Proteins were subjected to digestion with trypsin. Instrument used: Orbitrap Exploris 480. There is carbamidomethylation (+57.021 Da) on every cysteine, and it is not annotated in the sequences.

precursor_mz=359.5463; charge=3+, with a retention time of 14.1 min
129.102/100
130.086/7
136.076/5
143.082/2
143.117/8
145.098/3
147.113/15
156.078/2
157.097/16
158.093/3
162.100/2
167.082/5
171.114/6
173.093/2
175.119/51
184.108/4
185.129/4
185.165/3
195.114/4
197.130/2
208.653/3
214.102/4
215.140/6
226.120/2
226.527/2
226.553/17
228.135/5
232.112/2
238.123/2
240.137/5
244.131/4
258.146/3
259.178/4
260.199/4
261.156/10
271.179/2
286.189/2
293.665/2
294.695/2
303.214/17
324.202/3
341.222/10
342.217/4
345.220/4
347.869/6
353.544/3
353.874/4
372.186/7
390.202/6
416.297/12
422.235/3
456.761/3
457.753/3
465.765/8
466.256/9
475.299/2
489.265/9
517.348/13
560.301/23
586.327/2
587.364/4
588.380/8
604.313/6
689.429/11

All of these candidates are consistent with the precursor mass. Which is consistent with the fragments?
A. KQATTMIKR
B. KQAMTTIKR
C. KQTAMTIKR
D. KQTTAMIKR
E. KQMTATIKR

E, peptide KQMTATIKR. Number of matched b and y ions: 4 for A, 6 for B, 6 for C, 4 for D and 10 for E.

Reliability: secure
Identified fragments:
158.093,y1-NH3
175.119,y1
208.653,y3 2+
240.137,b2-NH3
259.178,y4 2+
286.189,y2-NH3
294.695,y5 2+
303.214,y2
345.220,y6 2+
353.544,precursor-H2O 3+
353.874,precursor-NH3 3+
416.297,y3
465.765,y8-H2O 2+
466.256,y8-NH3 2+
517.348,y4
588.380,y5
689.429,y6